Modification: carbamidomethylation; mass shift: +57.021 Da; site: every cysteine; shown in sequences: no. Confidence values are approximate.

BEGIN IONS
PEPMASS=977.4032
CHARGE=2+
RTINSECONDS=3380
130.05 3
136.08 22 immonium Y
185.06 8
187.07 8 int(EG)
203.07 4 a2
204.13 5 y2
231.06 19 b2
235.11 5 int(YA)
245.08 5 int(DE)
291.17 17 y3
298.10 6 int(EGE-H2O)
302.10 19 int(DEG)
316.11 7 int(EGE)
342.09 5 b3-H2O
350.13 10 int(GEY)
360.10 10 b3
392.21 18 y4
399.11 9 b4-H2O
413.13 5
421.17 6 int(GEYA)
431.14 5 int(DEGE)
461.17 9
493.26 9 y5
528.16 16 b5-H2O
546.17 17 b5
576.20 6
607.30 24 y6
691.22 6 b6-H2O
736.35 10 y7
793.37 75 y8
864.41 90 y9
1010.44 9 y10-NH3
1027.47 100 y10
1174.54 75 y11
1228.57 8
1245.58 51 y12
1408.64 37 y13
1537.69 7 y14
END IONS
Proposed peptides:
- DDEGEYAFYAGENTTSGK: firm
Chemical formula: C83H116N20O35
Source protein: Titin (Ttn, A2ASS6)
Position in protein: 2603-2620
Order not shown by the fragments: G17-K18

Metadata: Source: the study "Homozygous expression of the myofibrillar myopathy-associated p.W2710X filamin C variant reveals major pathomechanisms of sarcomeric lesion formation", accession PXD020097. Sample origin: Mus musculus. The study examines homozygous knock-in mice carrying the myofibrillar myopathy-associated filamin C p.W2711X truncation to uncover mechanisms of sarcomeric lesion formation. Type I and type II fibers were laser-microdissected from soleus muscle of homozygous and wild-type mice and compared by label-free spectral-counting proteomics. Recorded for this sample: material: soleus muscle fiber sarcoplasm, laser-microdissected; extract: tryptic digest. Protein cleavage by trypsin. Acquisition was done on Q Exactive.